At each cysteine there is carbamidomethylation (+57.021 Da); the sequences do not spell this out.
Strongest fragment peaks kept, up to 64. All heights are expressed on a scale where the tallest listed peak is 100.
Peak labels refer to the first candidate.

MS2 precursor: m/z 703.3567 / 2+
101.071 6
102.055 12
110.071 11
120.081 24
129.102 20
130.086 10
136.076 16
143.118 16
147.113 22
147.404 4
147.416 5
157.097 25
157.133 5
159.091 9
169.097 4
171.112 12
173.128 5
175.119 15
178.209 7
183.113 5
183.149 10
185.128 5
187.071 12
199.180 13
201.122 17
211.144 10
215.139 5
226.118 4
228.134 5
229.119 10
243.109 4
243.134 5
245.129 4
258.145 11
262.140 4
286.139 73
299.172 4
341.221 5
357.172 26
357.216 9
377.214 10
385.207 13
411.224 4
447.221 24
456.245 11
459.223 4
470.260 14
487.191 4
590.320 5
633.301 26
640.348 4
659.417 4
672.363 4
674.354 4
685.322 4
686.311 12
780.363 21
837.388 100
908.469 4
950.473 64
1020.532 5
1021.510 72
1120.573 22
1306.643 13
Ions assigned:
101.071,imm(Q)
102.055,imm(E)
120.081,imm(F)
129.102,a2
130.086,y1-NH3
143.118,VA-CO internal
147.113,y1
157.097,b2
157.133,AL-CO internal
159.091,imm(W)
171.112,VA internal
185.128,AL internal
187.071,GE internal
201.122,EV-CO internal
229.119,EV internal
258.145,a3
262.140,y2
286.139,b3
341.221,VALG internal
357.172,GEVA internal
357.216,a4
385.207,b4
447.221,y4
456.245,b5
487.191,WGQD internal
633.301,y5
780.363,y6
837.388,y7
950.473,y8
1021.510,y9
1120.573,y10
1306.643,y12
First choice: VGEVALGFWGQDK
Confidence: confident
PTMs: none; Formula: C65H96N16O19; Calculated mass: 1404.7038 Da; Mass error: -3.5 ppm; Explained intensity: 77%; Bond coverage: 11 of 12; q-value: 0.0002; Residues whose order the peaks leave open: G10-Q11

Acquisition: Sample details: run type: standard; material: synthetic tryptic peptide pool. Instrument: Orbitrap Fusion ETD (fragmentation by HCD). Source: synthetic peptides.